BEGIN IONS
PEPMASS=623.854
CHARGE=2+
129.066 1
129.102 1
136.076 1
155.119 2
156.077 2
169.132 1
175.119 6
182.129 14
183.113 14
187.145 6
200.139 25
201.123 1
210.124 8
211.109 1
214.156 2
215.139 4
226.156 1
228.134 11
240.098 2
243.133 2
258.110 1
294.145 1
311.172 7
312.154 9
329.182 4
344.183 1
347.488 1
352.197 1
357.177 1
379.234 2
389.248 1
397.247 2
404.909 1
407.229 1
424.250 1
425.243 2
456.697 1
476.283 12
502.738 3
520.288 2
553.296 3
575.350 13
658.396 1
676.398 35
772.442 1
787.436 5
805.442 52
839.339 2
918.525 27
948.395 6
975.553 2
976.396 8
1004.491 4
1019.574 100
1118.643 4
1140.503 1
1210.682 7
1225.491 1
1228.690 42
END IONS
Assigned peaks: 175.119 [y(1) +R]; 389.248 [y(3) +LT]; 476.283 [y(4) +S]; 575.350 [y(5) +V]; 676.398 [y(6) +T]; 805.442 [y(7) +E]; 918.525 [y(8) +L]; 1019.574 [y(9) +T]; 1118.643 [y(10) +V]; 228.134 [b(2) +QV]; 329.182 [b(3) +T]; 787.436 [y(7)-18]; 210.124 [b(2)-18]; 211.109 [b(2)-17]; 311.172 [b(3)-18]; 312.154 [b(3)-17]; 425.243 [b(4)-17]; 553.296 [b(5)-18]; 200.139 [a(2)]; 183.113 [VT-18 internal]; 187.145 [TL-28 internal]; 201.123 [VT internal]; 215.139 [TL internal]; 243.133 [LE internal]; 344.183 [TLE internal]
Proposed sequence: QVTLETVSLTR (almost certain, 99%)
Intensity explained: 74%
Backbone bonds with an ion: 9 of 10
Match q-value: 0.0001
Source protein: THAP domain-containing protein 4-like (LOC113492334, A0A7E5VBD4)
Protein positions: 109-119
Observed mass: 1245.693 Da
Stretches of unproven order: L9-T10

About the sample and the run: The study covers Spodoptera frugiperda and Trichoplusia ni. Sample conditions: strain: High Five; material: cells; extract: tryptic peptides, high pH reversed-phase prefractionated; method: MaxQuant Andromeda peak list, HCD FTMS. The digesting enzyme was trypsin. Fragment peaks have been charge-reduced to 1+ wherever their charge could be determined.